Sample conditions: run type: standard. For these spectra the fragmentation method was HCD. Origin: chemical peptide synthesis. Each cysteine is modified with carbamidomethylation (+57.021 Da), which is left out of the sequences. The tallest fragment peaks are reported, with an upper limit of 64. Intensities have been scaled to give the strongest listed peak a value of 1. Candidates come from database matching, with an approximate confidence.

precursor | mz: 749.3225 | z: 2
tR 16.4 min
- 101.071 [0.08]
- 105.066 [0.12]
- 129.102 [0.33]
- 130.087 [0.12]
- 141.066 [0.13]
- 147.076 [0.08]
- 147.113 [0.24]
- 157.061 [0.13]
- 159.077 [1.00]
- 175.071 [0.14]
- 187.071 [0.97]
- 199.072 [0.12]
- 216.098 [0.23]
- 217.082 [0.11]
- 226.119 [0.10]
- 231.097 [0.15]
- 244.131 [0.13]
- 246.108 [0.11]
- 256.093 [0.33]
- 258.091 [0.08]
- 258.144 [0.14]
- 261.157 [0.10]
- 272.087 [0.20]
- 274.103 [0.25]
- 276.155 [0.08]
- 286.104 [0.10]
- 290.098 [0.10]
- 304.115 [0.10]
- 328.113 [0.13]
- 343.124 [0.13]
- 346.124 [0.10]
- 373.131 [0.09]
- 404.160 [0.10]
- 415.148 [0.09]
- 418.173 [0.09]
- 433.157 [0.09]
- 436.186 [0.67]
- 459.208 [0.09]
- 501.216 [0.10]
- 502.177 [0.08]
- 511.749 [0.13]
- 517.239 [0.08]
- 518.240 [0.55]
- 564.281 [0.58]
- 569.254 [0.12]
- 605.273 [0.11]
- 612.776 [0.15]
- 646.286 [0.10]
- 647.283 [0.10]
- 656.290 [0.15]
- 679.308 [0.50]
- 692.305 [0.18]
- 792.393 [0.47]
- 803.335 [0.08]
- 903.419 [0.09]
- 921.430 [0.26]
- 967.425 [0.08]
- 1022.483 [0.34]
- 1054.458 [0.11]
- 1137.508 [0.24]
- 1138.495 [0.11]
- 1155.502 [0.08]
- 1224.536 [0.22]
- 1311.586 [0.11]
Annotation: y1 +K 147.113; y2 +E 276.155; y3 +C 436.186; y4 +K 564.281; y5 +D 679.308; y6 +L 792.393; y7 +E 921.430; y8 +T 1022.483; y8^2+ 511.749; y9 +D 1137.508; y9^2+ 569.254; y10 +S 1224.536; y10^2+ 612.776; y11^2+ +S 656.290; b2 +DA 187.071; b3 +S 274.103; y1-H2O 129.102; y1-NH3 130.087; y2-H2O 258.144; y3-H2O 418.173; y7-H2O 903.419; y11-H2O^2+ 647.283; b3-H2O 256.093; b4-H2O 343.124; a2 159.077; a3 246.108; int. SS-CO 147.076; int. SS-H2O 157.061; int. SS 175.071; int. DT-H2O 199.072; int. DT 217.082; int. TE 231.097; int. DK 244.131; int. SSD-H2O 272.087; int. SDT-H2O 286.104; int. SSD 290.098; int. SDT 304.115; int. DTE-H2O 328.113; int. DTE 346.124; int. DKC 404.160; int. SDTE 433.157; int. DTEL 459.208
Sequences that fit:
  DASSDTELDKCEK: confident
PTMs: only the fixed ones
Chemical formula: C58H96N16O28S
Backbone bonds with an ion: 11 of 12
Observed mass: 1496.630 Da
Order not shown by the fragments: D1-A2
Looks chimeric with: SQQTSFQSSPCNK (2+), giving b2 216.098; y2 261.157; y4 518.240; y5 605.273; y6 692.305; y8 967.425; y9 1054.458; y10 1155.502